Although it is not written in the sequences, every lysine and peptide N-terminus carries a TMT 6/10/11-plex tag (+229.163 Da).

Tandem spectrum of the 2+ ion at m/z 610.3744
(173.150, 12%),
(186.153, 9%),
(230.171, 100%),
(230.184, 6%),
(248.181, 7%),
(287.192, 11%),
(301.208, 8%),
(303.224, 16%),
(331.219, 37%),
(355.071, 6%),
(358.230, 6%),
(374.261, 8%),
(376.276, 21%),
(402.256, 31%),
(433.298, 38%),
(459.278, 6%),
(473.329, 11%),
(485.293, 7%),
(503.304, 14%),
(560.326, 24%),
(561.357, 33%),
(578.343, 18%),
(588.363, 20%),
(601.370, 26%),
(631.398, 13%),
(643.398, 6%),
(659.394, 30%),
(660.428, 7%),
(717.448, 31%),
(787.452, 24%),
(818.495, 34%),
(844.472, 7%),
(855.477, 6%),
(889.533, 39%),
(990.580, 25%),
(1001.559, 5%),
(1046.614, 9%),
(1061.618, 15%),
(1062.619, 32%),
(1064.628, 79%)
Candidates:
1. TATGVQGK (99%)
Theoretical neutral mass: 1218.7338 Da
Cleavages seen: 7 of 7
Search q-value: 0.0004
Protein match: Rab GTPase-activating protein 1 (RABGAP1, A0A8I3NMR4)
Protein's organism: Canis lupus
Measured neutral mass: 1218.734 Da
Annotation: {"230.171": "intact tag", "303.224": "a1", "331.219": "b1", "374.261": "a2", "376.276": "y1", "402.256": "b2", "433.298": "y2", "485.293": "b3-18", "503.304": "b3", "560.326": "b4", "561.357": "y3", "601.370": "precursor-18^2", "631.398": "a5", "643.398": "y4-17", "659.394": "b5", "660.428": "y4", "717.448": "y5", "787.452": "b6", "818.495": "y6", "844.472": "b7", "889.533": "y7"}

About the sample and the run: The sample material stems from Canis lupus familiaris. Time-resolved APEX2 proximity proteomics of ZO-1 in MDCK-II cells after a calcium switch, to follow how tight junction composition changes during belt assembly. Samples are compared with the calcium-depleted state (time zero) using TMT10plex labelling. Sample conditions: strain: MDCK-II. Protein cleavage by trypsin. Run on Orbitrap Fusion Lumos.